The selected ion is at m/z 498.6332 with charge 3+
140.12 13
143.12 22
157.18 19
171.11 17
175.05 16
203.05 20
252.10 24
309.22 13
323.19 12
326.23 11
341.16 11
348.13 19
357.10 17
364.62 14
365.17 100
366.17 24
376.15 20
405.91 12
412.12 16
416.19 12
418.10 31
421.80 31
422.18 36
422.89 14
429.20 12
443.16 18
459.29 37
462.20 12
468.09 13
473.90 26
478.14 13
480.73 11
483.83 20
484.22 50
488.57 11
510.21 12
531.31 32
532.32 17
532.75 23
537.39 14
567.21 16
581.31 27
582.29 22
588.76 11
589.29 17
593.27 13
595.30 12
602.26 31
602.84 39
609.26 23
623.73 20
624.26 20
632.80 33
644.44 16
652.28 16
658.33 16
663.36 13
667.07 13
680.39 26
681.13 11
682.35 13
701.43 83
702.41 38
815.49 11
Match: NHIPFAIGILTGLK (confidence 99%)
Modified residues: none; Theoretical neutral mass: 1492.8766 Da; Precursor mass error: +0.8 ppm; Taxon: Trichodesmium erythraeum; Order taken from the database: N1-H2, G12-K14
Annotated peaks: b2 252.10, b3-NH3 348.13, b3 365.17, b3 isotope 366.17, y4 418.10, b4 462.20, y5 531.31, b11^2+ 589.29, b5 609.26, y6 644.44, b6 680.39, y7 701.43, y7 isotope 702.41

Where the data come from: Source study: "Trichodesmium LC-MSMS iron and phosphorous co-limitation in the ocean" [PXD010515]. The analysed material came from Trichodesmium erythraeum IMS101. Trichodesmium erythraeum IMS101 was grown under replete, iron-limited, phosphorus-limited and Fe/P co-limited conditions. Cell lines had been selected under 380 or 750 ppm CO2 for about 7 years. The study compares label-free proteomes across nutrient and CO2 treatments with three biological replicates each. Sample conditions: strain: IMS101. Enzyme used for proteolysis: trypsin. MS instrument: Orbitrap Fusion. Fragment masses are of low resolution, good to about 0.5 m/z.